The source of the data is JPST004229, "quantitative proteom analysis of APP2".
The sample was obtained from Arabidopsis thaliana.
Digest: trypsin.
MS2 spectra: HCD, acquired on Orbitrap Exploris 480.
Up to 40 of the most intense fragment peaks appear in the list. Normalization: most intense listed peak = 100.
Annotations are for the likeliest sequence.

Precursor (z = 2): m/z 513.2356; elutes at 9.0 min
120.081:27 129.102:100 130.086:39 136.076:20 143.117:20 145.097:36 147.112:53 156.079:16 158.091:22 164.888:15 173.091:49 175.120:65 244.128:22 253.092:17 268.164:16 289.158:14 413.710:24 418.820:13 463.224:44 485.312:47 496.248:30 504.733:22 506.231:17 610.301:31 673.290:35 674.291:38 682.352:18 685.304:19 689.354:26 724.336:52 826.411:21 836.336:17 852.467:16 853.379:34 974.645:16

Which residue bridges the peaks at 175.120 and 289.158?
Observed difference: 114.038. Matching residue: asparagine (N). Residue mass: 114.043.

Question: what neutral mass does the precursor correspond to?
M = (m/z − 1.00728) × 2 = 1024.457 Da.

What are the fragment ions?
175.120 (y1 +R) | 289.158 (y2 +N) | 463.224 (y4 +SS) | 610.301 (y5 +F) | 724.336 (y6 +N) | 853.379 (y7 +E) | 173.091 (b2 +AT) | 158.091 (y1-NH3) | 145.097 (a2) | 120.081 (immonium F)

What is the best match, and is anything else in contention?
ATENFSSNR
Match confidence: firm

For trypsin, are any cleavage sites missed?
Missed sites: 0.

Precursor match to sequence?
m/z calculated: 513.2360. Resulting error: -0.7 ppm.

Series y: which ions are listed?
y1, y2, y4, y5, y6 and y7.